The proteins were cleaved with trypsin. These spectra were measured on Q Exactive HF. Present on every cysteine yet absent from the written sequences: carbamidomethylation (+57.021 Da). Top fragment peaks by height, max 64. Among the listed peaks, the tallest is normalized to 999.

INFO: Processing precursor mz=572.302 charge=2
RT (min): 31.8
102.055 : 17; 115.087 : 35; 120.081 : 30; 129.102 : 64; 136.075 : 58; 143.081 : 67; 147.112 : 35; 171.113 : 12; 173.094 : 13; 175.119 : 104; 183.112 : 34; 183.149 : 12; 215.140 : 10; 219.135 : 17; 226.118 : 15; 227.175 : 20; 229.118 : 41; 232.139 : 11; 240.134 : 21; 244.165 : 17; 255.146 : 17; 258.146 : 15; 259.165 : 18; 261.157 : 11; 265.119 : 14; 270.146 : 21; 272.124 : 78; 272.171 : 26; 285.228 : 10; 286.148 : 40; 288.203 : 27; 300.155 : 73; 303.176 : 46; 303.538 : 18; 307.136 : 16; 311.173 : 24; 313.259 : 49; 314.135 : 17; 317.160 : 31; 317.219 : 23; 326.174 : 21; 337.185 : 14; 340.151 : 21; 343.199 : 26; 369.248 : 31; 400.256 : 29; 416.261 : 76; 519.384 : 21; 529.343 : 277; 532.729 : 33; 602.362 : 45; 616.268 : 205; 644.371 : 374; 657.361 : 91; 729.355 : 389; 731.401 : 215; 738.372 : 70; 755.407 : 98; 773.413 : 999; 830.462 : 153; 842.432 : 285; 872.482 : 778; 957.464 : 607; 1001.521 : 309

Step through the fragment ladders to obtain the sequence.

For the precursor at m/z 572.302 in charge state 2+, the neutral mass is 1142.589 Da.

y series, C-terminal end first, starting from the mass of water plus a proton (19.018):
y1 175.119: +156.101 = R
y2 303.176: +128.057 = Q
y3 416.261: +113.085 = L/I
y4 529.343: +113.082 = L/I
y5 644.371: +115.028 = D
y6 773.413: +129.042 = E
y7 872.482: +99.069 = V
y8 1001.521: +129.039 = E
Mass difference, last y ion to MH+: 142.08 = a gap consistent with A + A

From a start of one proton (1.007), the b ions read from the N-terminal end:
b2 143.081: +142.074 = a gap consistent with A + A
b3 272.124: +129.043 = E

Sequence with mass gaps: <142.074>EVEDLLQR. L stands for leucine or isoleucine, which have the same mass.

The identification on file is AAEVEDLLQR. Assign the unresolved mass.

142.074 Da is AA, whose residues add up to 142.074.
The peptide's calculated mass is 1142.593 Da.

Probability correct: 99%
Matched peaks: 102.06 immonium E; 115.09 a(2); 143.08 b(2); 175.12 y(1); 227.18 internal-LL; 229.12 internal-EV; 272.12 b(3); 286.15 y(2)-NH3; 300.16 internal-AEV; 303.18 y(2); 416.26 y(3); 529.34 y(4); 644.37 y(5); 755.41 y(6)-H2O; 773.41 y(6); 872.48 y(7); 1001.52 y(8)